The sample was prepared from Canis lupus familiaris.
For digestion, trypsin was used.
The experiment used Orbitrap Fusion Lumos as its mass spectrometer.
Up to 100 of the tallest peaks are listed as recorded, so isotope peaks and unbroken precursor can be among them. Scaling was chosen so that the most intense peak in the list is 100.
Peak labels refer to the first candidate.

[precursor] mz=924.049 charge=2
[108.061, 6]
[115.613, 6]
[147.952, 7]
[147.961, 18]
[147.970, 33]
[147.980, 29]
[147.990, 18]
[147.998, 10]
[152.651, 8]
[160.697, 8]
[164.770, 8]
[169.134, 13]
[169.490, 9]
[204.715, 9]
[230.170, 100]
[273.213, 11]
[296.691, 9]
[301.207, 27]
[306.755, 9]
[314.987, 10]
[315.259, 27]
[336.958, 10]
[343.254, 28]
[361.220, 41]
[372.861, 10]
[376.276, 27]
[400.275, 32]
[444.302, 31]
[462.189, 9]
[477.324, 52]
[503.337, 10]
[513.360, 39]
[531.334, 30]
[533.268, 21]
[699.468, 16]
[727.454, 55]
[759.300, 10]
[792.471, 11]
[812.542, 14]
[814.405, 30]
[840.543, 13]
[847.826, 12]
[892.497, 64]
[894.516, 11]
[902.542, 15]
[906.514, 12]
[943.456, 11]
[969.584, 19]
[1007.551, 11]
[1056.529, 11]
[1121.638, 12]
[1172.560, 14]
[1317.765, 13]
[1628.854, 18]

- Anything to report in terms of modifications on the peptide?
  Yes, this peptide carries a TMT 6/10/11-plex tag on the N-terminus and a TMT 6/10/11-plex tag on K13.

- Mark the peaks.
  230.170 -> intact tag, 315.259 -> a1, 343.254 -> b1, 376.276 -> y1, 444.302 -> b2, 477.324 -> y2, 503.337 -> a3, 531.334 -> b3, 727.454 -> b5, 792.471 -> y5, 812.542 -> a6, 840.543 -> b6, 1007.551 -> y7

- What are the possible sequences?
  {"[+229.1629]-LTSPVINTSLDTK[+229.1629]": "99%"}

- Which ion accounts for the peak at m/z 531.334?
  m/z 531.334 = b3; the first 3 residues (LTS), charge 1+.

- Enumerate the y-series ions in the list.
  y1, y2, y5 and y7.

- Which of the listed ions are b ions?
  b1, b2, b3, b5 and b6.